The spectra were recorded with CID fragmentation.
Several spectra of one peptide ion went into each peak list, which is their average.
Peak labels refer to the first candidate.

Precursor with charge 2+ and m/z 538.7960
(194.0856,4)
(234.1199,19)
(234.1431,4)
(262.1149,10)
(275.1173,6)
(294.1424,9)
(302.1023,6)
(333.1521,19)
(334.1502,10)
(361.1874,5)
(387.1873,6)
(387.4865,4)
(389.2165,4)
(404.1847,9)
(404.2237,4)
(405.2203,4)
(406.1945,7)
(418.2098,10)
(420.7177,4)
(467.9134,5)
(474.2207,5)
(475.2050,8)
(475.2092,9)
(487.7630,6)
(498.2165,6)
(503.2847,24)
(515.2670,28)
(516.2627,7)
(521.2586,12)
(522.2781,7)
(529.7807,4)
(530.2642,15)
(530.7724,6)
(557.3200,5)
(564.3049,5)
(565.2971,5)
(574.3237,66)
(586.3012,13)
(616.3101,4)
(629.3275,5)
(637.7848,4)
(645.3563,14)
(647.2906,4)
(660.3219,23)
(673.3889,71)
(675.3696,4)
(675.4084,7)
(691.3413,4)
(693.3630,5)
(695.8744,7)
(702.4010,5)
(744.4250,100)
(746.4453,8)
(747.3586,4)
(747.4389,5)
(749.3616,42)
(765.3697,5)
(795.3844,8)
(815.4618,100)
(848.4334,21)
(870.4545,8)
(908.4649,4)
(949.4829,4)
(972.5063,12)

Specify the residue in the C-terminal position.
That is arginine (R).

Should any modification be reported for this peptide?
No, none to report.

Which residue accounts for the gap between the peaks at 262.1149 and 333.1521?
That is a gap of 71.0372, so it matches alanine (A) (residue mass 71.0371).

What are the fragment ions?
y9 at 815.4618; y8 at 744.4250; y7 at 673.3889; y6 at 574.3237; y5 at 503.2847; a2 at 234.1199; b3 at 333.1521; prec-17^2 at 530.2642; b2 at 262.1149; b4 at 404.1847; prec-17^2 M+1 at 530.7724; y4-17 at 387.1873; y4 at 404.2237; FAAV internal at 389.2165; prec-18^2 at 529.7807

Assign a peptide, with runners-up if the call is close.
NFAAVAVGTAR
Match confidence: 0.99
Next best: none

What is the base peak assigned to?
m/z 815.4618 corresponds to y9, i.e. the last 9 residues (AAVAVGTAR), charge 1+.

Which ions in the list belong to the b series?
b2, b3 and b4.

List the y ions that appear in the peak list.
y4, y5, y6, y7, y8 and y9.

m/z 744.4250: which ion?
Peak at m/z 744.4250, assigned y8: the last 8 residues (AVAVGTAR), charge 1+.